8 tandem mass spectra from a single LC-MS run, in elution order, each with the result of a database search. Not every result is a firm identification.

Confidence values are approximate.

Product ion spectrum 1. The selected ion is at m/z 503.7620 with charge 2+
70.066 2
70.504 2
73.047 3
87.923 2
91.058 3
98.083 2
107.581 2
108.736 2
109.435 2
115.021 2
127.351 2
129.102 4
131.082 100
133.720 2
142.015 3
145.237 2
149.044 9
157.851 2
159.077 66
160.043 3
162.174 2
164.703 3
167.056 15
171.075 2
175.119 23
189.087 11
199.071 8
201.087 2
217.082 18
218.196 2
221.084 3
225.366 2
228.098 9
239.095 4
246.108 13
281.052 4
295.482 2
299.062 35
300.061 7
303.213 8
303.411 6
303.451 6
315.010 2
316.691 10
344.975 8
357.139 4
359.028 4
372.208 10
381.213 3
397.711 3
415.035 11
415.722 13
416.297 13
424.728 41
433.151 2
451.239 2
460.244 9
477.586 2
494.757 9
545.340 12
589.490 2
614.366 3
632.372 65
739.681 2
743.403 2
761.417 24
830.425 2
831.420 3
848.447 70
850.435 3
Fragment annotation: nothing assigned
Top hit: no confident match
Observed mass: 1005.509 Da

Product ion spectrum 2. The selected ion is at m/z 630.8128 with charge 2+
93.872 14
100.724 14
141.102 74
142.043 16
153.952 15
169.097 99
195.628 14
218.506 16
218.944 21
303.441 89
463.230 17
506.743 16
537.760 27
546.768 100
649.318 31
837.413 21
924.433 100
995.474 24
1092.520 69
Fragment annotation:
| m/z | ion |
|---|---|
| 141.102 | a2 |
| 169.097 | b2 |
| 463.230 | y5 |
| 537.760 | y12-H2O^2+ |
| 546.768 | y12^2+ |
| 649.318 | y7 |
| 837.413 | y9 |
| 924.433 | y10 |
| 995.474 | y11 |
| 1092.520 | y12 |
Top hit: PAPASSTSVGSGSR
Conf.: 0.90
Modified residues: none | Monoisotopic mass: 1259.6106 Da | Explained intensity: 72% | Observed mass: 1259.611 Da

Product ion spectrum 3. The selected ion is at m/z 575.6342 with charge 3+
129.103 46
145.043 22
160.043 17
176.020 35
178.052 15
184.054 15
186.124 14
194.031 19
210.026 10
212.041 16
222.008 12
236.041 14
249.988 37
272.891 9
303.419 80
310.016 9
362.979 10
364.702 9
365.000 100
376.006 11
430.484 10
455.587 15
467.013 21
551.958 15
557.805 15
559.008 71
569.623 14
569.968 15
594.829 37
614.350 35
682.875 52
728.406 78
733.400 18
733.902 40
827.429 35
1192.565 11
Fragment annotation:
| m/z | ion |
|---|---|
| 129.103 | y1-H2O |
| 551.958 | y15^3+ |
| 557.805 | y10^2+ |
| 614.350 | y11^2+ |
| 682.875 | y12^2+ |
| 733.400 | y13^2+ |
| 827.429 | y15^2+ |
Top hit: AGMTHIVREADRPGSK
Conf.: 0.90
Modified residues: none | Monoisotopic mass: 1723.8788 Da | Explained intensity: 22% | Observed mass: 1723.881 Da

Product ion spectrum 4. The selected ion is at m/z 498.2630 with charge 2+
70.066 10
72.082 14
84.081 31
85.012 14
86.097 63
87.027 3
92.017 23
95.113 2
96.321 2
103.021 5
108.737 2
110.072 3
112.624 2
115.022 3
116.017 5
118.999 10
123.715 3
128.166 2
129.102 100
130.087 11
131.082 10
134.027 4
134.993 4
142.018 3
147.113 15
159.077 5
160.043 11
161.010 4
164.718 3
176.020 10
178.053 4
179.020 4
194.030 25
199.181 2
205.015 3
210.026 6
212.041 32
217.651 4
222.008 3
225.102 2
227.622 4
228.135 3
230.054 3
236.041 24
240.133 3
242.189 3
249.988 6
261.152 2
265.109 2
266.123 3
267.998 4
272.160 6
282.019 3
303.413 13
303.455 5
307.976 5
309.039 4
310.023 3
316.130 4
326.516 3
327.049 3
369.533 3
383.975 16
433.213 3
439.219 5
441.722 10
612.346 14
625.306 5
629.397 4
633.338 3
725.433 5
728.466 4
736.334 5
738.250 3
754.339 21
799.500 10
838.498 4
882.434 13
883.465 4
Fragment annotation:
| m/z | ion |
|---|---|
| 84.081 | immonium K-NH3 |
| 86.097 | immonium L/I |
| 129.102 | y1-H2O |
| 130.087 | y1-NH3 |
| 147.113 | y1 |
| 242.189 | b2 |
| 433.213 | y6-NH3^2+ |
| 439.219 | y3 |
| 441.722 | y6^2+ |
| 625.306 | y4 |
| 736.334 | y5-H2O |
| 754.339 | y5 |
| 882.434 | y6 |
Top hit: IKEWYEK
Conf.: 0.80
Observed mass: 994.511 Da

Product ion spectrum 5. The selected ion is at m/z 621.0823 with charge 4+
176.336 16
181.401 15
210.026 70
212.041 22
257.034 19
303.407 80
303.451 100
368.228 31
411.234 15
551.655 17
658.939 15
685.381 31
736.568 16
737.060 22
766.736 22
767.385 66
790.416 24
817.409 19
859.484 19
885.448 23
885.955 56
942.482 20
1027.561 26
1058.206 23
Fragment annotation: nothing assigned
Top hit: none found
Observed mass: 2480.300 Da

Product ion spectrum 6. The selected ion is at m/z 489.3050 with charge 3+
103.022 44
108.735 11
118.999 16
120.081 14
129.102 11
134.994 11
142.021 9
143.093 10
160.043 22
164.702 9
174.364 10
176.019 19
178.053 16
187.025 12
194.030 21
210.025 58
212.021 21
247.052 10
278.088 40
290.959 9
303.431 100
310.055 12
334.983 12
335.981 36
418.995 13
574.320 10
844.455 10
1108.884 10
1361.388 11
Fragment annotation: nothing assigned
Top hit: unknown
Observed mass: 1464.893 Da

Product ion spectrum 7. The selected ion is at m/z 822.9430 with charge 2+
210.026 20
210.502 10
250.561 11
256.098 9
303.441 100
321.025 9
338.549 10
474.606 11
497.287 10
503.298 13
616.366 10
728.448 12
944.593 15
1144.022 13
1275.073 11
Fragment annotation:
| m/z | ion |
|---|---|
| 503.298 | y4 |
| 616.366 | y5 |
| 944.593 | y8 |
Top hit: (ac)-MNQADVSKLISQLR
Conf.: 0.60
Observed mass: 1643.871 Da

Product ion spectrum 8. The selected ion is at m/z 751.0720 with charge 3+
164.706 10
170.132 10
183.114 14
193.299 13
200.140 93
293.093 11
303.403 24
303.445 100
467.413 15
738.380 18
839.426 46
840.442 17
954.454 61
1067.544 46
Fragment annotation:
| m/z | ion |
|---|---|
| 200.140 | a2 |
| 738.380 | y6 |
| 839.426 | y7 |
| 954.454 | y8 |
| 1067.544 | y9 |
Top hit: NIPIKLGDFSVIDTEFSSIR
Conf.: 0.60
Observed mass: 2250.194 Da

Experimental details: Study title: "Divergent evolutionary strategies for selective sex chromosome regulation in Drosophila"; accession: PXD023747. The sample material stems from Drosophila virilis. The study asks how the dosage compensation complex selects X-chromosome binding sites in Drosophila virilis compared with D. melanogaster. FLAG-tagged virilis MSL2 was affinity-purified and its interacting proteins identified by label-free mass spectrometry against FLAG-only control pull-downs, with 4 biological replicates each. FLAG pull-down; on-bead trypsin digestion, reduction, alkylation, desalting; Ultimate 3000 nanoLC, 15 cm ReproSil C18-AQ column, 50-min acetonitrile gradient; Q Exactive HF, data-dependent top-10 acquisition, label-free. Sample conditions: treatment: FLAG pull-down of MSL2vir-FLAG; extract: anti-FLAG affinity purification, on-bead tryptic digest. Peptides were produced with trypsin as the protease. The spectra come from Q Exactive HF, and fragmentation was by HCD.